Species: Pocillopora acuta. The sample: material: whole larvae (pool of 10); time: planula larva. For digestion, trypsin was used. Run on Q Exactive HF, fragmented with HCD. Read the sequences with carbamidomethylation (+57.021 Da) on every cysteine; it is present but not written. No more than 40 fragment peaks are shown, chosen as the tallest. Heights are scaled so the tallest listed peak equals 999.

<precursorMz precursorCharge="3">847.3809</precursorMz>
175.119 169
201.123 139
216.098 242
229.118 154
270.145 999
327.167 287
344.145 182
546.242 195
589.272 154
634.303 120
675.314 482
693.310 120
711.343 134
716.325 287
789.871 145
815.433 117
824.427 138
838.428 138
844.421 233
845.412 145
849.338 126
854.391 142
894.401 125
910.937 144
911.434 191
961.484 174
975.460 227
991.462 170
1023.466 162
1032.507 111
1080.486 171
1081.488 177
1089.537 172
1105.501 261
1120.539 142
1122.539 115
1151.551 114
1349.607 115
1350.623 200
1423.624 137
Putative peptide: SQM[Oxidation]DLELEVENM[Oxidation]GAHLNAYTSR - 99%
Modifications: oxidation on M3 and oxidation on M12; Calculated mass: 2539.1319 Da; Intensity explained: 27%; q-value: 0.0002; Precursor neutral mass: 2539.121 Da; Residues whose order the peaks leave open: S1-Q2, M3-L5, V9-E10, N11-M12, G13-A14, N17-S21
Peak identities: 175.119 -> y1+; 711.343 -> y6+; 824.427 -> y7+; 961.484 -> y8+; 1089.537 -> y10+; 1350.623 -> y12+; 789.871 -> y14++; 854.391 -> y15++; 910.937 -> y16++; 975.460 -> y17++; 216.098 -> b2+; 911.434 -> y16++ M+1